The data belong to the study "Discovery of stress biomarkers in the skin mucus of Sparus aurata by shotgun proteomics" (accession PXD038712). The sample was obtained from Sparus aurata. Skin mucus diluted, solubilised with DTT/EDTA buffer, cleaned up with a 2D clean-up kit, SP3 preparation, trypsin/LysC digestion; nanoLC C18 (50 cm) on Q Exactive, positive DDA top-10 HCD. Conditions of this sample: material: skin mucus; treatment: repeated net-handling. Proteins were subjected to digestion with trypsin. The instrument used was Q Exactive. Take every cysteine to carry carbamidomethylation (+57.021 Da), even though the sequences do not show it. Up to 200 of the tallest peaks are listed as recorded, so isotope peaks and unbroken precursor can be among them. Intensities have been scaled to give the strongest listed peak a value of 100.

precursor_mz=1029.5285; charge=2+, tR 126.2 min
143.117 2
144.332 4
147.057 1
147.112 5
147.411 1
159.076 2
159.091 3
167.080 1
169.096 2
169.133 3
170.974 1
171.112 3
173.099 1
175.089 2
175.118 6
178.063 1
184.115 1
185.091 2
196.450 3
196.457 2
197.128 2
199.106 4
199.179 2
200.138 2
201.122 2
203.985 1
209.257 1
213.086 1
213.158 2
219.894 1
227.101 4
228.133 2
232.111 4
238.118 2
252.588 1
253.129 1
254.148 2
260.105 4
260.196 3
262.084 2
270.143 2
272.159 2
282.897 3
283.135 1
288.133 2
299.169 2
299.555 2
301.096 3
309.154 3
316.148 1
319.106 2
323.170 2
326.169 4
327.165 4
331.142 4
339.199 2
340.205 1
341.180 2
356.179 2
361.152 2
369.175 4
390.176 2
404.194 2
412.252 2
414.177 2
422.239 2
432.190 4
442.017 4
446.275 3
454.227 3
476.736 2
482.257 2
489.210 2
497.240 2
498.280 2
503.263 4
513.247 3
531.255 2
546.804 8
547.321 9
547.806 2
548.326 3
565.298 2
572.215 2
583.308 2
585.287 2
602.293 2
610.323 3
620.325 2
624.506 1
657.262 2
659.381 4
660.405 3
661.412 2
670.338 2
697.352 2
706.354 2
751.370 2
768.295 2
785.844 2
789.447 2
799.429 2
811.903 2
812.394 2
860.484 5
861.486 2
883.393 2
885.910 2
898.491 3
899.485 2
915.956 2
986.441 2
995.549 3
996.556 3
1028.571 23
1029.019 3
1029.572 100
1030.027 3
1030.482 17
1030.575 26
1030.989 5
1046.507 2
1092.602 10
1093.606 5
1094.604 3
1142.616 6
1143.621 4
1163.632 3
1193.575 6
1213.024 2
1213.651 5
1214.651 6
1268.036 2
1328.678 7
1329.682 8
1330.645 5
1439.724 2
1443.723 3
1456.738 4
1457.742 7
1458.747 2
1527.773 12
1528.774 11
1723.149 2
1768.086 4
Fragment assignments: y1 +K 147.112, y2 +L 260.196, y3 +W 446.275, y4 +T 547.321, y5 +I 660.405, y6 +E 789.447, y7 +A 860.484, y10 +NPA 1142.616, y11 +A 1213.651, y12 +D 1328.678, y13 +Q 1456.738, y14 +A 1527.773, b2 +LG 171.112, b3 +T 272.159, b4 +C 432.190, b5 +V 531.255, b6 +A 602.293, b3-H2O 254.148, b4-H2O 414.177, b5-H2O 513.247, a2 143.117, a4 404.194, a5 503.263, internal VAQ 299.169, internal GTC-H2O 301.096, internal GTC 319.106, internal CVA 331.142, internal TCV 361.152, internal PAAE 369.175, internal PAAEI 482.257, internal PAAEIT 583.308, Imm-W 159.091, y4 iso1 548.326, y5 iso1 661.412, y7 iso1 861.486, y10 iso1 1143.621, y11 iso1 1214.651, y12 iso1 1329.682, y14 iso1 1528.774
Candidate peptides:
- LGTCVAQDANPAAEITWLK	0.90
Chemical formula: C90H144N24O29S
Mass error: +8.4 ppm
Share of listed intensity explained: 26%
Cleavages seen: 15 of 18
Protein: Activated leukocyte cell adhesion molecule b (LOC115571409, A0A671Y5H5)
Stretches of unproven order: L1-G2, N10-A12